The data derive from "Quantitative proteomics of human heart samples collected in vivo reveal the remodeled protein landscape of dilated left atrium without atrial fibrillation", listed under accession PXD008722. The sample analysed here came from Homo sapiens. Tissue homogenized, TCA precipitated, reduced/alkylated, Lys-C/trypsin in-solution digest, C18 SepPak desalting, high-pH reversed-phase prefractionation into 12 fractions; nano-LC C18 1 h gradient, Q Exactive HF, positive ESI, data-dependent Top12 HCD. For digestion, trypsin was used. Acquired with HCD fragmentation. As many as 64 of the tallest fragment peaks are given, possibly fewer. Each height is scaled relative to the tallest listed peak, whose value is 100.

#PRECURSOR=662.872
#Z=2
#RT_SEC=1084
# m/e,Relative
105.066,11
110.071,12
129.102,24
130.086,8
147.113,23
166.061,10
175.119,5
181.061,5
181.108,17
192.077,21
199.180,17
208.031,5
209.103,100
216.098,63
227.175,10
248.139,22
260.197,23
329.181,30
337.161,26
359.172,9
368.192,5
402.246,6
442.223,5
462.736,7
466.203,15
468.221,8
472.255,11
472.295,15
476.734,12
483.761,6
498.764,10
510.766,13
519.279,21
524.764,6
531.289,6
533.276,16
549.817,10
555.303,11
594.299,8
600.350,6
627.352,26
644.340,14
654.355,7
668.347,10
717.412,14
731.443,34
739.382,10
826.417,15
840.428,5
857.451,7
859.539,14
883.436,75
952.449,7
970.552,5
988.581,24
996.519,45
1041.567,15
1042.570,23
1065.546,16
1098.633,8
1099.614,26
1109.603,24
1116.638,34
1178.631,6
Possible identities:
1. AHQEKPNFIIK, probability 0.99
Molecular formula: C61H97N17O16
Intensity explained: 50%
Bonds covered: 8 of 10
Protein's organism: Homo sapiens
Peak assignments: immonium H 110.071 | y1-18 129.102 | y1-17 130.086 | y1 147.113 | a2 181.108 | int. II-28 199.180 | b2 209.103 | int. II 227.175 | y2 260.197 | b3 337.161 | int. PNF 359.172 | b4 466.203 | b8-17^2+ 468.221 | int. PNFI 472.255 | b8^2+ 476.734 | b9-17^2+ 524.764 | b9^2+ 533.276 | y9-18^2+ 549.817 | b5 594.299 | y10^2+ 627.352 | prec-17^2+ 654.355 | y6 731.443 | y7 859.539 | y8 988.581 | b9 1065.546 | y9-18 1098.633 | y9-17 1099.614 | y9 1116.638 | b10 1178.631